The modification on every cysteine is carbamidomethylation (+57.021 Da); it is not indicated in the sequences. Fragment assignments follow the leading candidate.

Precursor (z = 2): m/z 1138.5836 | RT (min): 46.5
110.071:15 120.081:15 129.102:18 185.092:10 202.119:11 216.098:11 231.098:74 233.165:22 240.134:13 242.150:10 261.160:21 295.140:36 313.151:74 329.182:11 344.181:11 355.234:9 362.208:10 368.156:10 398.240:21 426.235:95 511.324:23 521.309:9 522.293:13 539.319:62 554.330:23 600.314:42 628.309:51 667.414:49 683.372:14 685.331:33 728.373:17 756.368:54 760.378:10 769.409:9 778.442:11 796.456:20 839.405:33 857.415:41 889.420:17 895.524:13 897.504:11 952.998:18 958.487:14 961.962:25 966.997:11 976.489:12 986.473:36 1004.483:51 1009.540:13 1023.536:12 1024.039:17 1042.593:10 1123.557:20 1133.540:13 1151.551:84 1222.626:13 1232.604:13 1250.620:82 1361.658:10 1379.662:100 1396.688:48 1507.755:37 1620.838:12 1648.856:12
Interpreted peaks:
  231.098 y2 +PD
  344.181 y3 +L
  769.409 y7
  897.504 y8 +K
  1648.856 y15
  261.160 b2 +FL
  362.208 b3 +T
  628.309 b5 +EH
  685.331 b6 +G
  756.368 b7 +A
  857.415 b8 +T
  1004.483 b9 +F
  1151.551 b10 +F
  1250.620 b11 +V
  1379.662 b12 +E
  1507.755 b13 +K
  966.997 b17^2
  1023.536 b18^2 +L
  839.405 b8-H2O
  986.473 b9-H2O
  1133.540 b10-H2O
  1232.604 b11-H2O
  1361.658 b12-H2O
  958.487 b17-NH3^2
  233.165 a2
  600.314 a5
  728.373 a7
  976.489 a9
  1123.557 a10
  1222.626 a11
  185.092 int. PS
  216.098 int. SQ
  242.150 int. QL
  295.140 int. PSQ-H2O
  313.151 int. PSQ
  329.182 int. SQL
  355.234 int. QLL
  368.156 int. TEH
  426.235 int. PSQL
  539.319 int. PSQLL
  110.071 imm(H)
  120.081 imm(F)
  1024.039 b18^2 M+1
Proposed peptide: FLTEHGATFFVEKPSQLLPD
How sure: 99%
PTMs: none | Elemental formula: C107H158N24O31 | Calculated mass: 2275.1525 Da | Matched intensity: 77% | Observed mass: 2275.153 Da

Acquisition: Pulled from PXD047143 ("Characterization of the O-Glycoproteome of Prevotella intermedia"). The sample under study is from Prevotella intermedia ATCC 25611 = DSM 20706. Experimental condition: strain: ATCC 25611. Protease for the digest: trypsin. The instrument was Orbitrap Fusion Lumos, and the fragmentation method was HCD.